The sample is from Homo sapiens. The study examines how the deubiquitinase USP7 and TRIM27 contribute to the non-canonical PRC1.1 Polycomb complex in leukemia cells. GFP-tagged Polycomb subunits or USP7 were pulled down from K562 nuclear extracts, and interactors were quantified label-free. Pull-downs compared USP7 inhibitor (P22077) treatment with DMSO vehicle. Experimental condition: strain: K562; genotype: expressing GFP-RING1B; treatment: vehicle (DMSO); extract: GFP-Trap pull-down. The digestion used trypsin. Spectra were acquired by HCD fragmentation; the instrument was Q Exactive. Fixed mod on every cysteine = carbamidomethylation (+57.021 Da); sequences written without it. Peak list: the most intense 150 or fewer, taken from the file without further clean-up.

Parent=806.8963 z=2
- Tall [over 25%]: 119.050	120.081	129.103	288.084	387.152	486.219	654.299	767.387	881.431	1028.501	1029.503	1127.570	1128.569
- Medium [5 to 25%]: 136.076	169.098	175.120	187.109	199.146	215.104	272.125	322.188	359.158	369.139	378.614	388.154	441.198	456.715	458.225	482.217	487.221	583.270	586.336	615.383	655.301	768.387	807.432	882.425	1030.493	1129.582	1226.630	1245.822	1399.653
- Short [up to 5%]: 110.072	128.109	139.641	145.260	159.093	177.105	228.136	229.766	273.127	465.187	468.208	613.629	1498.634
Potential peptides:
- VDGDVVFNLATCFR [99%]
PTMs: only the fixed ones
Molecular formula: C71H109N19O22S
Theoretical neutral mass: 1611.7715 Da
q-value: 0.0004
Species: Homo sapiens
Labelled peaks: Imm-F = 120.081 | y1 = 175.120 | a2 = 187.109 | int. VV = 199.146 | b2 = 215.104 | int. NL = 228.136 | b3 = 272.125 | b3 M+1 = 273.127 | int. DGD = 288.084 | y2 = 322.188 | a4 = 359.158 | b4-H2O = 369.139 | b4 = 387.152 | b4 M+1 = 388.154 | a5 = 458.225 | y3-NH3 = 465.187 | b5-H2O = 468.208 | y3 = 482.217 | b5 = 486.219 | b5 M+1 = 487.221 | y4 = 583.270 | y5 = 654.299 | y5 M+1 = 655.301 | y6 = 767.387 | y6 M+1 = 768.387 | y7 = 881.431 | y8 = 1028.501 | y8 M+1 = 1029.503 | y9 = 1127.570 | y9 M+1 = 1128.569 | y9 M+2 = 1129.582 | y10 = 1226.630